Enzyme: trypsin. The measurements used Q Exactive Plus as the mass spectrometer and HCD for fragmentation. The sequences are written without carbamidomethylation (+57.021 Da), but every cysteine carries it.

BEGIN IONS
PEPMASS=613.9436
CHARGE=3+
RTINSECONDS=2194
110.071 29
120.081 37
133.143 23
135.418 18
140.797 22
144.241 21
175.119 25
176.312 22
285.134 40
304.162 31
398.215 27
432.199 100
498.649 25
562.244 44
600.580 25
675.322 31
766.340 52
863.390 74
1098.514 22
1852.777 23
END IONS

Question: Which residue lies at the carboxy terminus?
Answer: Arginine, R.

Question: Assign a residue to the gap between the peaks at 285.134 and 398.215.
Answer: Gap 113.081: leucine or isoleucine (L/I), residue mass 113.084.

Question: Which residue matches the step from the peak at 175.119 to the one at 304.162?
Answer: The difference is 129.043, which corresponds to glutamate (E), residue mass 129.043.

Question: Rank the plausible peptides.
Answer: FHIYNMGNPGFEEER
How sure: very strong, 99%
Alternative assignments: n/a

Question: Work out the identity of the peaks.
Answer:
175.119 → y(1)
304.162 → y(2)
562.244 → y(4)
766.340 → y(6)
285.134 → b(2)
398.215 → b(3)
675.322 → b(5)
863.390 → b(7)
432.199 → b(7)++
110.071 → imm. H
120.081 → imm. F

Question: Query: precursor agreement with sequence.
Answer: Expected m/z 613.9421; deviation +2.4 ppm.

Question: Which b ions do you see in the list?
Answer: b2, b3, b5 and b7.